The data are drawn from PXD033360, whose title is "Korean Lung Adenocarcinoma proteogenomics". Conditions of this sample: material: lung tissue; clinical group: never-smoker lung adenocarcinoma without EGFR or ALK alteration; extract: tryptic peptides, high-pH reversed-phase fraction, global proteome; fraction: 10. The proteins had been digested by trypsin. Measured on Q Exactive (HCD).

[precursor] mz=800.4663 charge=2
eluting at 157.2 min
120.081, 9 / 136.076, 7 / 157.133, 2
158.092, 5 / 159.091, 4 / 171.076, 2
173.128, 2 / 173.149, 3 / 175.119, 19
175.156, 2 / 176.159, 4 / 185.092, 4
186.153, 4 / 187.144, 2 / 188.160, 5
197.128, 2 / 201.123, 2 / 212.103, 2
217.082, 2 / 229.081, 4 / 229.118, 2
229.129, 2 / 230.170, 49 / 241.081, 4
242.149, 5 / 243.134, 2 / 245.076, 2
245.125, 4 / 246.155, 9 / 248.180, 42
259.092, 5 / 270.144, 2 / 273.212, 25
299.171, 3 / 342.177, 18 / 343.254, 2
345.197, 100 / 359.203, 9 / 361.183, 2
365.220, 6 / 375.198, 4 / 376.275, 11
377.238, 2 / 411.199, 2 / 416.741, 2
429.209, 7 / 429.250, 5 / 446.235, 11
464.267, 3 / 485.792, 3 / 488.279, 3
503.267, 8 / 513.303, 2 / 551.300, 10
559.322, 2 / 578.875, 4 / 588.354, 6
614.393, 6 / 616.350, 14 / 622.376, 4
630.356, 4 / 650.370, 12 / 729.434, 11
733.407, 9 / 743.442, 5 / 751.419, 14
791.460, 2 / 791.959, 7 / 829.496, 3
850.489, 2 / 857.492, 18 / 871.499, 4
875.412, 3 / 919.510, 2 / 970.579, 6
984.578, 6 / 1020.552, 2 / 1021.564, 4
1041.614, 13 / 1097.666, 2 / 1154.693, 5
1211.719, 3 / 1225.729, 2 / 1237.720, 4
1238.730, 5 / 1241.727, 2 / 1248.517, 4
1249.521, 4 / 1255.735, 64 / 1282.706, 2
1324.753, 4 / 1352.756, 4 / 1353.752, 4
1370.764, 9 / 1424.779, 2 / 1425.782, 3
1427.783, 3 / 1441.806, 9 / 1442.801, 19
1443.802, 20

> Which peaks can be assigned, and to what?
y1 +R 175.119 | y3 +PS 359.203 | y4 +S 446.235 | y5 +I 559.322 | y6 +A 630.356 | y7 +L 743.442 | y8 +Q 871.499 | y9 +L 984.578 | y10 +I 1097.666 | y12 +GT 1255.735 | b1 +[TMT6plex]-N[Deamidated] 345.197 | b3 +GT 503.267 | b4 +I 616.350 | b5 +L 729.434 | b6 +Q 857.492 | b7 +L 970.579 | b8 +A 1041.614 | b9 +I 1154.693 | b10 +S 1241.727 | y1-NH3 158.092 | y2-NH3 245.125 | y3-NH3 342.177 | y4-NH3 429.209 | y12-H2O 1237.720 | a4 588.354 | a6 829.496 | precursor-H2O 2+ 791.460 | precursor-NH3 2+ 791.959 | internal IS-CO 173.128 | internal SP 185.092 | internal IS 201.123 | internal LQ 242.149 | whole tag 230.170 | y12-H2O M+1 1238.730

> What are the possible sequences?
[TMT6plex]-N[Deamidated]GTILQLAISPSR
ID confidence: 99%
Competing matches: none

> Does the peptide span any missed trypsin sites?
No site was missed.